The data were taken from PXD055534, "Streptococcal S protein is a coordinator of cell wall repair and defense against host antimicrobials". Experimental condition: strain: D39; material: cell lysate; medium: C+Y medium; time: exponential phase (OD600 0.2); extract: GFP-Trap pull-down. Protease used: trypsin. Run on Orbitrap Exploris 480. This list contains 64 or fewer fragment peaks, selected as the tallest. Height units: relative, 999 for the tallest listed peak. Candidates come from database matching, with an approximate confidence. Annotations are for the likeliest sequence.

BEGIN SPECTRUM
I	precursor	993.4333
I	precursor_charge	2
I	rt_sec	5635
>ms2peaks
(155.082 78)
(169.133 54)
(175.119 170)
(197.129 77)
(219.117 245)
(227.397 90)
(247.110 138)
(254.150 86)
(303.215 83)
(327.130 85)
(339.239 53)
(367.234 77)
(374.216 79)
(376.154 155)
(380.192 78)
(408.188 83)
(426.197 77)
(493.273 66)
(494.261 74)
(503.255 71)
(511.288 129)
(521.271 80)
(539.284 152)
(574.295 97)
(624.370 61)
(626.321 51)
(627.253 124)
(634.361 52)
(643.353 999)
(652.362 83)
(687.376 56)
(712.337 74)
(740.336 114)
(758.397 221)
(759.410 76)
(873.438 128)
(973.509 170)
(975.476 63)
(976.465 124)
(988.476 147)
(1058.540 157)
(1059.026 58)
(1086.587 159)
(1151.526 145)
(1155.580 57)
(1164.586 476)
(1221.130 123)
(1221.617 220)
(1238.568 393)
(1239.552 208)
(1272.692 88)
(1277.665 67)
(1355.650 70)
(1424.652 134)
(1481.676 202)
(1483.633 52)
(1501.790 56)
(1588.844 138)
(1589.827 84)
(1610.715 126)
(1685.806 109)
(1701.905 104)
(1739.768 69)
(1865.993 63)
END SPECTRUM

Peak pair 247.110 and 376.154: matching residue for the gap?
Spacing 129.044 -> glutamate (E), residue mass 129.043.

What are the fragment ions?
1238.568 y11
219.117 a2
1481.676 y13
175.119 y1
376.154 b3
988.476 y9
1151.526 y10
247.110 b2
1424.652 y12
873.438 y8
1610.715 y14
574.295 y5
374.216 y3
503.255 y4
1739.768 y15
687.376 y6
1483.633 b13

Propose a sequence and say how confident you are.
M(ox)VEEGWSYDDALAEAQR, probability 0.99

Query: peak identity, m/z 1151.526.
The annotation at m/z 1151.526 is y10, which stands for the last 10 residues (YDDALAEAQR), charge 1+.